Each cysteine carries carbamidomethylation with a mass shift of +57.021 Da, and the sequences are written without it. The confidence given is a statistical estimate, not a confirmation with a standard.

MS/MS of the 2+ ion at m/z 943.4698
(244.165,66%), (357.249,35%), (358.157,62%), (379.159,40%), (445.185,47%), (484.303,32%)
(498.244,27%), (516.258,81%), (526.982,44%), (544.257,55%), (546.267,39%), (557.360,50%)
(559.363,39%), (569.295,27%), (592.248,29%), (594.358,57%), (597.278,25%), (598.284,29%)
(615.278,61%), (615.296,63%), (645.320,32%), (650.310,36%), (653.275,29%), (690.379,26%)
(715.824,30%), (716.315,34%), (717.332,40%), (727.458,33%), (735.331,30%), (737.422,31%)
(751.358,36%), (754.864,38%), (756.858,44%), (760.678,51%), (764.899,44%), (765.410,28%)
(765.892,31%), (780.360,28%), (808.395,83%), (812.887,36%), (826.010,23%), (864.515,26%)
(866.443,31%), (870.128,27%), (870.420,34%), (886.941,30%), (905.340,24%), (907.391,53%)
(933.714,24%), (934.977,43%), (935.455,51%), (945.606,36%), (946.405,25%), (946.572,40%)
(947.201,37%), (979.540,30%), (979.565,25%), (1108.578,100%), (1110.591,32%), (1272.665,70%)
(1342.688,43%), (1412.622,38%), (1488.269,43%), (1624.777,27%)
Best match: LEDSVAYEDHGITVLPK
Confidence: near certain, 99%
Other candidates: -
Modified residues: none; Chemical formula: C84H132N20O29; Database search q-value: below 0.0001; Neutral mass: 1884.925 Da
Identified fragments: {"y2": 244.17, "y3": 357.25, "b3": 358.16, "b4": 445.19, "a5": 516.26, "b5": 544.26, "y5": 557.36, "b6-H2O": 597.28, "b6": 615.30, "b13++": 715.82, "y7": 727.46, "y14++": 764.90, "b15-H2O++": 812.89, "y8": 864.52, "b16++": 870.42, "y16++": 886.94, "b8": 907.39, "prec-NH3++": 934.98, "y9": 979.57, "y10": 1108.58, "y12": 1342.69, "b13-H2O": 1412.62, "b15-H2O": 1624.78}

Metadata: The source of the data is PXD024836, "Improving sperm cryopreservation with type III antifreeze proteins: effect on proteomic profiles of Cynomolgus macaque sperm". Experimental condition: organism: Macaca fascicularis; material: sperm. Protease for the digest: trypsin. Which instrument? timsTOF Pro.